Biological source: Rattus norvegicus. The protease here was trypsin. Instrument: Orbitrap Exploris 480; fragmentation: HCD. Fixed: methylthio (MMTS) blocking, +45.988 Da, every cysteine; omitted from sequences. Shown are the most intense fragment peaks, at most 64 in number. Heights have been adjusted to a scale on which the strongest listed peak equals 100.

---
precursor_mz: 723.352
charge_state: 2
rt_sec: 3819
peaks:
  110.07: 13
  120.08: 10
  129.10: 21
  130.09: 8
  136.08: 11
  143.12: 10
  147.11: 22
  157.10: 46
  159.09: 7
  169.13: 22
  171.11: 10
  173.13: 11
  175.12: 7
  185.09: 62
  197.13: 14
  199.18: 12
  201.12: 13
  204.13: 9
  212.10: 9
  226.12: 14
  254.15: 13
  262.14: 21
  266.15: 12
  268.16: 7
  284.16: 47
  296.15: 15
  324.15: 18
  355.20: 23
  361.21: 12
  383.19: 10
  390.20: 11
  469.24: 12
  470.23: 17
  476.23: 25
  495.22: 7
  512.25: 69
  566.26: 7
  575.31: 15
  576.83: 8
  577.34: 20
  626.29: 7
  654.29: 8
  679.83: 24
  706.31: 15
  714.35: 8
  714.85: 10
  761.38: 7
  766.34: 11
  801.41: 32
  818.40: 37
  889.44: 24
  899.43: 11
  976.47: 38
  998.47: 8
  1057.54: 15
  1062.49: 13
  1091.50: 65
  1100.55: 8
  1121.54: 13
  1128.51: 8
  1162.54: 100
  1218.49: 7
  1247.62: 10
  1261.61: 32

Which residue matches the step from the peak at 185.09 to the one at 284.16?
Measured gap 99.07 versus residue mass 99.07: a match to valine (V).

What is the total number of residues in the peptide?
Residues: 14.

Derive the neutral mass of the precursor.
1444.689 Da, from (m/z − 1.00728) × 2.

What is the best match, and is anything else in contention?
  SPVADSAGWVDVDK (confidence 99%)

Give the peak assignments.
mz,ion
129.10,y1-H2O+
130.09,y1-NH3+
143.12,int. VA-CO
147.11,y1+
157.10,a2+
159.09,imm. W
169.13,int. PV-CO
171.11,int. VA
185.09,b2+
197.13,int. PV
262.14,y2+
266.15,b3-H2O+
268.16,int. PVA
284.16,b3+
361.21,y3+
383.19,int. PVAD
470.23,b5+
476.23,y4+
575.31,y5+
679.83,y13++
714.35,p-H2O++
714.85,p-H2O++ 13C
761.38,y6+
818.40,y7+
889.44,y8+
976.47,y9+
1091.50,y10+
1162.54,y11+
1261.61,y12+

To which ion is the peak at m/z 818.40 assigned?
m/z 818.40: y7+, the last 7 residues (GWVDVDK), charge 1+.